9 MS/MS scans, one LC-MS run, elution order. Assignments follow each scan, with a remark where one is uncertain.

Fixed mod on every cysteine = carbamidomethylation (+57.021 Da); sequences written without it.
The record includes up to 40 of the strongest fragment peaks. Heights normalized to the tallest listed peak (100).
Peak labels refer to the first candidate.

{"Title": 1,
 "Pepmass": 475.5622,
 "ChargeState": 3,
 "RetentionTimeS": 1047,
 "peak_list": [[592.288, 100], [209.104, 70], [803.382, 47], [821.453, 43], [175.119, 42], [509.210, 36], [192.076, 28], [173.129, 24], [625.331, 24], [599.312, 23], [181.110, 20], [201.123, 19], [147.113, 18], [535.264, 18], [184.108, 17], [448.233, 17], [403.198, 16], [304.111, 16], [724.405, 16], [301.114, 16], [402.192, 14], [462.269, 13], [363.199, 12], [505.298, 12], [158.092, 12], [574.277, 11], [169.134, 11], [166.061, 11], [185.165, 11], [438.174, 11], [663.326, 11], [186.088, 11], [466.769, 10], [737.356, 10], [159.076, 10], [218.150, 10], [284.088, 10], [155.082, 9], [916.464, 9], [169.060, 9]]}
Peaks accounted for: none
Proposed peptides: none found

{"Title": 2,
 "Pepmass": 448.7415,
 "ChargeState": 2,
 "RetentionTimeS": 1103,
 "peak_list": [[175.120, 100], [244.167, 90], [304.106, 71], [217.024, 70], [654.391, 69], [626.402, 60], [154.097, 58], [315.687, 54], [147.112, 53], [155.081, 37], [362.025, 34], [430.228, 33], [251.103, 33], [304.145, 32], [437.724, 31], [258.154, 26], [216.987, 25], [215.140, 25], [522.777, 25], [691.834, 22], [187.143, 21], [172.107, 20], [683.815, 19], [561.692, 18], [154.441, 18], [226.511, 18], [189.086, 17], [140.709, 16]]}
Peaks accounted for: none
Proposed peptides: not identified

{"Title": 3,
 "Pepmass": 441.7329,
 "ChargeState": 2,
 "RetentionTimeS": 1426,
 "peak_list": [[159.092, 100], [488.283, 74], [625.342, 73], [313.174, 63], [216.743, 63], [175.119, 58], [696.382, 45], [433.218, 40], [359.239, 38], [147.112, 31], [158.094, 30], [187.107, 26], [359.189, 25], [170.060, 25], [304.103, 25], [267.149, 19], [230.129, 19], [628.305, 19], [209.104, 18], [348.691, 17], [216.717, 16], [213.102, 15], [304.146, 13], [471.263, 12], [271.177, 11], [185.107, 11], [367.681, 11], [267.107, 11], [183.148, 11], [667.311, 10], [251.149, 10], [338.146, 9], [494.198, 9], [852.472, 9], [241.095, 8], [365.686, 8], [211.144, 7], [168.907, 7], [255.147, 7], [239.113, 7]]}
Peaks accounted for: none
Proposed peptides: unknown

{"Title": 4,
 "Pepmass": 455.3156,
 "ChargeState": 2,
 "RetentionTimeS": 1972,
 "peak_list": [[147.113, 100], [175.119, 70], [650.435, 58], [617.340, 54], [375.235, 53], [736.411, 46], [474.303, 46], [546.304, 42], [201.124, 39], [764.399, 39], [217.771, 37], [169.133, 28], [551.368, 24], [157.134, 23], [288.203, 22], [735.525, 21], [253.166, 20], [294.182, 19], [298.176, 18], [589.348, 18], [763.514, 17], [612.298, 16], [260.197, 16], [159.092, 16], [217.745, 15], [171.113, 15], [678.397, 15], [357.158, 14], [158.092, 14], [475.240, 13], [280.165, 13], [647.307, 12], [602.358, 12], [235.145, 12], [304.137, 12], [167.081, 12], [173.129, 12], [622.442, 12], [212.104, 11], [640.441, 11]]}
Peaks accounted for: 147.113 is y1, 650.435 is b6, 551.368 is b5, 735.525 is a7, 253.166 is b2-NH3, 763.514 is b7, 260.197 is y2, 622.442 is a6, 640.441 is y6
Proposed peptides: {"LRPIAVIK": "moderate"}

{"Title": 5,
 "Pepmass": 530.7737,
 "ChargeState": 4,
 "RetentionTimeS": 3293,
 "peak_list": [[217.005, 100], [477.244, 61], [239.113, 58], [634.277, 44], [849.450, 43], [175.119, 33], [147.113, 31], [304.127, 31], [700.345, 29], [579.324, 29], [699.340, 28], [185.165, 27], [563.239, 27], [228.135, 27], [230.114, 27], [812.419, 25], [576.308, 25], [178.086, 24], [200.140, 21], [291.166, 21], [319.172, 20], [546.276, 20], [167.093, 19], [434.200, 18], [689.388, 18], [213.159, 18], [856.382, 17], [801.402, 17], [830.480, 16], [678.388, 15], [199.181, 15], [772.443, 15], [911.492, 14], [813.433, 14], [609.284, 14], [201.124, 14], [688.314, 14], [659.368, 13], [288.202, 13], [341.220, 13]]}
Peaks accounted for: 634.277 is y6, 175.119 is y1, 563.239 is y5, 812.419 is y15 2+, 319.172 is y3, 434.200 is y4
Proposed peptides: {"ERPNLPHTVTELVAEDGSR": "high"}
Calculated monoisotopic mass: 2119.0658 Da | Intensity explained: 16% | Organism: Bos taurus

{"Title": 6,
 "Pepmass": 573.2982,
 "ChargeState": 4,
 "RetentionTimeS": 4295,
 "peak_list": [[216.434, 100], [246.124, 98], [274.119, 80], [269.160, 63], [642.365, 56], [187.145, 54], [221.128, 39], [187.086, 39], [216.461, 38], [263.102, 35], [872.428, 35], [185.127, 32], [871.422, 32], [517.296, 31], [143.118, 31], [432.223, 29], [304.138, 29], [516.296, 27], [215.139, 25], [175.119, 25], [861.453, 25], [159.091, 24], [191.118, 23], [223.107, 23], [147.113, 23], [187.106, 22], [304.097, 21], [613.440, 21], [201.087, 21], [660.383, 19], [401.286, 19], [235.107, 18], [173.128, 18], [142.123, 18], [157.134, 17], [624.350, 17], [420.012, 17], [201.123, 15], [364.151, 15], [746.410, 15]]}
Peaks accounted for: none
Proposed peptides: unassigned

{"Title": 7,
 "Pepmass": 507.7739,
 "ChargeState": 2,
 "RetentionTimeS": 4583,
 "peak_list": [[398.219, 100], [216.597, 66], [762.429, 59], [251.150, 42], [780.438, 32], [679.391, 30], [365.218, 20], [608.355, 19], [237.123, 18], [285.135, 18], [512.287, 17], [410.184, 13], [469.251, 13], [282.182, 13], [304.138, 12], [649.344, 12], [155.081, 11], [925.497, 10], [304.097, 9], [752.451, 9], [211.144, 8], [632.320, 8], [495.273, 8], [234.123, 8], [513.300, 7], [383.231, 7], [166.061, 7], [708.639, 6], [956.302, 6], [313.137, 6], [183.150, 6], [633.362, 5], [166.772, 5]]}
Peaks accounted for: none
Proposed peptides: none found

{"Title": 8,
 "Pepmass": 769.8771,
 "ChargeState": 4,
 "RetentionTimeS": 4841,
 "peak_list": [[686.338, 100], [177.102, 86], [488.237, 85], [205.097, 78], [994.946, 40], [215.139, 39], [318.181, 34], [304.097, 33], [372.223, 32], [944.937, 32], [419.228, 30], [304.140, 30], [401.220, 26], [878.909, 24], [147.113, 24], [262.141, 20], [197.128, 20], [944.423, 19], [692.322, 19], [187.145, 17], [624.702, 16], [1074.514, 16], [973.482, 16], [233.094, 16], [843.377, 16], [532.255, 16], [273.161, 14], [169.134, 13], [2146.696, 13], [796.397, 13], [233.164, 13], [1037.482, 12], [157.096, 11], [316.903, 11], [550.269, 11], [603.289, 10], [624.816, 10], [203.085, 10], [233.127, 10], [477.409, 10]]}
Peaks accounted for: none
Proposed peptides: not identified
Some peaks fit a peptide that may have been co-isolated: GFITMALNSCHTSSLPTPEDK, charge 3, m/z 769.36; its peaks: 147.113 is y1, 205.097 is b2, 262.141 is y2, 318.181 is b3, 419.228 is b4, 488.237 is y4, 550.269 is b5, 686.338 is y6, 973.482 is y9

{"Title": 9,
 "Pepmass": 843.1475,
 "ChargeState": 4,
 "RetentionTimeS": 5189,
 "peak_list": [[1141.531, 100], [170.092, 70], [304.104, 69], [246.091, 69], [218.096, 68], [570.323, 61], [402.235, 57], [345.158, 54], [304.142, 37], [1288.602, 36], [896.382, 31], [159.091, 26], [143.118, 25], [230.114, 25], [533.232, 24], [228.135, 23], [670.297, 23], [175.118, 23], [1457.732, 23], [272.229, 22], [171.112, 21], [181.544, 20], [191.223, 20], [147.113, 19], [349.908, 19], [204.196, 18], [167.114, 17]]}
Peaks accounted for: 1141.531 is y9, 246.091 is b2, 218.096 is a2, 345.158 is b3, 1288.602 is y10, 159.091 is imm. W, 230.114 is internal-TQ, 533.232 is y4, 228.135 is internal-NI, 670.297 is y5, 175.118 is y1
Proposed peptides: {"NMVTQYWPDREPPPGEAIFPFNIHENDR": "high"}
Calculated monoisotopic mass: 3368.5673 Da | Intensity explained: 47% | Organism: Bos taurus

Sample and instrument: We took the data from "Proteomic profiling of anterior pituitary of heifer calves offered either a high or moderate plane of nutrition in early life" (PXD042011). The biological source of the sample is Bos taurus. Conditions of this sample: material: anterior pituitary; time: 21 weeks of age. Peptides were generated by digestion with trypsin. Spectra were recorded on Q Exactive HF using HCD fragmentation.